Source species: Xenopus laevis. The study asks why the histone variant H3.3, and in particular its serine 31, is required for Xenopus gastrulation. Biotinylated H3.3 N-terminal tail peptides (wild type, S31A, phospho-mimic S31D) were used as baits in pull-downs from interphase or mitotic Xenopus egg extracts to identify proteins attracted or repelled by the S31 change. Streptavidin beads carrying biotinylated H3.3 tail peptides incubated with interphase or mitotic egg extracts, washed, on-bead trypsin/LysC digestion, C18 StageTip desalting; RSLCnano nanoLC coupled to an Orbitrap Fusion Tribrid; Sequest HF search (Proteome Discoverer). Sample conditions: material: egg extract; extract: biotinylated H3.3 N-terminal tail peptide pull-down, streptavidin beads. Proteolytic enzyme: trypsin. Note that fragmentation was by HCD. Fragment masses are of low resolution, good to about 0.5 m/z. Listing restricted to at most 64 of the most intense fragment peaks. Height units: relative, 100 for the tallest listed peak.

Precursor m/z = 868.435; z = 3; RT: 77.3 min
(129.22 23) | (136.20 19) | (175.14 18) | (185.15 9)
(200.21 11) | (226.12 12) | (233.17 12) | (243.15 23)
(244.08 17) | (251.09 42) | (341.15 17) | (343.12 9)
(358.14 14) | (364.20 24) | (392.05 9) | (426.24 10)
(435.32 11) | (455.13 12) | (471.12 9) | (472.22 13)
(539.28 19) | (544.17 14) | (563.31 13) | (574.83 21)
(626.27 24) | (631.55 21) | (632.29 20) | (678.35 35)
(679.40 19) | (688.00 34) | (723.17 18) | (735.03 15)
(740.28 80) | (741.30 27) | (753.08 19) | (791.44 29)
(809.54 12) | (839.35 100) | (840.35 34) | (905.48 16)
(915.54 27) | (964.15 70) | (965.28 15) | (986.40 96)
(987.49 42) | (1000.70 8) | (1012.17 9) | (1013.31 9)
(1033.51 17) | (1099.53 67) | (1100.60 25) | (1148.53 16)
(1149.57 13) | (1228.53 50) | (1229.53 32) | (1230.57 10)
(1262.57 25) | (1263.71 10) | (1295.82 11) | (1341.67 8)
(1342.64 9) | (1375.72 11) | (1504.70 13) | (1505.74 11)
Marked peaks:
175.14,y1
233.17,b2-18
251.09,b2
358.14,y3-18
364.20,b3
435.32,b4
539.28,y4
563.31,b5
574.83,b10(2+)
626.27,y5
632.29,b11(2+)
678.35,b6
679.40,b6+i
688.00,b12(2+)
740.28,y6
741.30,y6+i
753.08,b13(2+)
791.44,b7
809.54,b14(2+)
839.35,y7
840.35,y7+i
905.48,b8
986.40,y8
987.49,y8+i
1033.51,b9
1099.53,y9
1100.60,y9+i
1148.53,b10
1149.57,b10+i
1228.53,y10
1229.53,y10+i
1262.57,b11
1263.71,b11+i
1341.67,y11
1342.64,y11+i
1375.72,b12
1504.70,b13
1505.74,b13+i
Proposed sequence: LHIAQDINQDNLELFVNSYNSR 99%
Theoretical neutral mass: 2602.2776 Da
Intensity explained: 72%
Bonds covered: 18 of 21
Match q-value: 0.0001
Measured neutral mass: 2602.283 Da
Residues the ladder does not order: L1-H2, Y19-S21